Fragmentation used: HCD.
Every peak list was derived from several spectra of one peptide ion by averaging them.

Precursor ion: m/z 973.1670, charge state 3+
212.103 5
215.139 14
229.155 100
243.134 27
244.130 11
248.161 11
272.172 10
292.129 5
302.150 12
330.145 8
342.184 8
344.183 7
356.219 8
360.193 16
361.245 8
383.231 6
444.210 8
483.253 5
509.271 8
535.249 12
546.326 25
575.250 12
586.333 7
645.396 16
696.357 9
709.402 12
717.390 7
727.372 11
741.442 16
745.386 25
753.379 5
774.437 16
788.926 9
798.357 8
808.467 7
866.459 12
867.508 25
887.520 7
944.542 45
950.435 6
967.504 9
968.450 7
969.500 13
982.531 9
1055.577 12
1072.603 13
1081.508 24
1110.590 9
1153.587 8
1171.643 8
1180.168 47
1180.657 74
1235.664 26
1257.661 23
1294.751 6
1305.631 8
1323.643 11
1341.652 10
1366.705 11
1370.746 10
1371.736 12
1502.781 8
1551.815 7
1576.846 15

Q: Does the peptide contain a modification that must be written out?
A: No, none.

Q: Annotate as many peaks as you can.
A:
mz,ion
248.161,y2
361.245,y3
546.326,y5
645.396,y6
774.437,y7
887.520,y8
944.542,y9
1072.603,y10
1235.664,y11
1366.705,y12
1576.846,y14
788.926,y14²⁺
243.134,b2
356.219,b3
696.357,b7
753.379,b8
866.459,b9
967.504,b10
1341.652,b14
1055.577,y10-NH3
1323.643,b14-H2O
215.139,a2
342.184,internal PLM

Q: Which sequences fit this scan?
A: {"LELPDGAGLTADSTPLMYQGLEVGQLTK": "near certain"}

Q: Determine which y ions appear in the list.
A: y2, y3, y5, y6, y7, y8, y9, y10, y11, y12 and y14.

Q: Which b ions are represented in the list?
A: b2, b3, b7, b8, b9, b10 and b14.